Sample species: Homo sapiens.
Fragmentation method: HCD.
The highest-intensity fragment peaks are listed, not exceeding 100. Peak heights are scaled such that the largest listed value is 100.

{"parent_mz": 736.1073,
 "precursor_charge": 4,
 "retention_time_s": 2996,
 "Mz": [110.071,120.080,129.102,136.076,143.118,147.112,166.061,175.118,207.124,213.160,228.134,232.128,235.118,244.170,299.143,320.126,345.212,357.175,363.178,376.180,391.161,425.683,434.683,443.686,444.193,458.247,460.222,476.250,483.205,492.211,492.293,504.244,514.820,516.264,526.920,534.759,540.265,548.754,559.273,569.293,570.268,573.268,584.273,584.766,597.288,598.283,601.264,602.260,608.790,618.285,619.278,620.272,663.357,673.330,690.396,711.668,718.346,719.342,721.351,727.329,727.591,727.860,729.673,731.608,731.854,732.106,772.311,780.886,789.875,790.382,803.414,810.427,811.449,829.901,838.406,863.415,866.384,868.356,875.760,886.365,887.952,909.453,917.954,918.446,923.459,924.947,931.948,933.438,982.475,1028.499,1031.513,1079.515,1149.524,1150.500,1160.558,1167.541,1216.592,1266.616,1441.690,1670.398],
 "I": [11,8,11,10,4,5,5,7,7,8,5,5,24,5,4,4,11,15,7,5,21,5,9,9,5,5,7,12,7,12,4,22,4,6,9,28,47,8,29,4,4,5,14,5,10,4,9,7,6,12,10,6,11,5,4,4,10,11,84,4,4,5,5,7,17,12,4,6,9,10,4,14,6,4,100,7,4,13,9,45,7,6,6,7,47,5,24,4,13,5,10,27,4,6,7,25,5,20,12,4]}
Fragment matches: 110.071 = immonium H, 120.080 = immonium F, 136.076 = immonium Y, 175.118 = y1, 207.124 = int PH-28, 235.118 = int PH, 320.126 = int GDF, 363.178 = int HPQ, 434.683 = b8-18^2, 443.686 = b8^2, 483.205 = b9-18^2, 492.211 = b9^2, 492.293 = y4, 526.920 = y14^3, 540.265 = y10^2, 548.754 = b10^2, 559.273 = y15^3, 584.273 = b11^2, 597.288 = int PHPQH, 608.790 = y11^2, 663.357 = y6, 673.330 = b13-18^2, 721.351 = y13^2, 731.608 = p-18^4, 731.854 = p-17^4, 732.106 = p-17^4 13C, 789.875 = y14^2, 790.382 = b15-18^2, 810.427 = y7, 829.901 = y15-17^2, 838.406 = y15^2, 863.415 = b16^2, 868.356 = b8-18, 886.365 = b8, 887.952 = y16^2, 923.459 = y17^2, 931.948 = b17^2, 982.475 = y9, 1079.515 = y10, 1149.524 = b11-18, 1150.500 = b11-17, 1167.541 = b11, 1216.592 = y11, 1266.616 = b12, 1441.690 = y13
Interpretation: ESTGPHYNPLAVPHPQHPGDFGNFAVR - 99%
Intensity explained: 66%
Source protein: Extracellular superoxide dismutase [Cu-Zn] (SOD3, P08294)
Taxon: Homo sapiens
Residues the ladder does not order: E1-N8, P15-Q16, G19-D20, G22-N23, F24-V26